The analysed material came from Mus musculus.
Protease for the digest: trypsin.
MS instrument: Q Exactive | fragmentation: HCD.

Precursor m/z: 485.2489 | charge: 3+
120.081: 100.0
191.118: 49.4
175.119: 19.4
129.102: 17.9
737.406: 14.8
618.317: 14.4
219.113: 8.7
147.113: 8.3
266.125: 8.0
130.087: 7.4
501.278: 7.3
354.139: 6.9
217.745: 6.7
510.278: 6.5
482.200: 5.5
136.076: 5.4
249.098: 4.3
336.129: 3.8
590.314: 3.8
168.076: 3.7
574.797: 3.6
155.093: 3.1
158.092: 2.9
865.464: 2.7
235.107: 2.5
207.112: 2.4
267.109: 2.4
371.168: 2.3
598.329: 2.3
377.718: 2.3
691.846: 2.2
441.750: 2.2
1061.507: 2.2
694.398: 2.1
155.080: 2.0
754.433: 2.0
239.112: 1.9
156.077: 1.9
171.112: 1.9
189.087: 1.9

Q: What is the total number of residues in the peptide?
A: Length: 12 residues.

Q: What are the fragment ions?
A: {"175.119": "y1 +R", "501.278": "y4 +PTQ", "754.433": "y6 +PR", "377.718": "y6^2", "441.750": "y7^2 +Q", "510.278": "y8^2 +H", "574.797": "y9^2 +E", "618.317": "y10^2 +S", "691.846": "y11^2 +F", "219.113": "b2 +AF", "158.092": "y1-NH3", "737.406": "y6-NH3", "865.464": "y7-NH3", "191.118": "a2", "207.112": "int(FS-CO)", "235.107": "int(FS)", "239.112": "int(EH-CO)", "249.098": "int(EH-H2O)", "266.125": "int(HQ)", "267.109": "int(EH)", "336.129": "int(SEH-H2O)", "354.139": "int(SEH)", "482.200": "int(SEHQ)", "120.081": "Imm-F"}

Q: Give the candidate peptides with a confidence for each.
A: AFSEHQPRPTQR, 99%

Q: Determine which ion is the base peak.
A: The annotation at m/z 120.081 is Imm-F, which stands for the immonium ion of phenylalanine.

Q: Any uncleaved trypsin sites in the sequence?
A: No missed sites.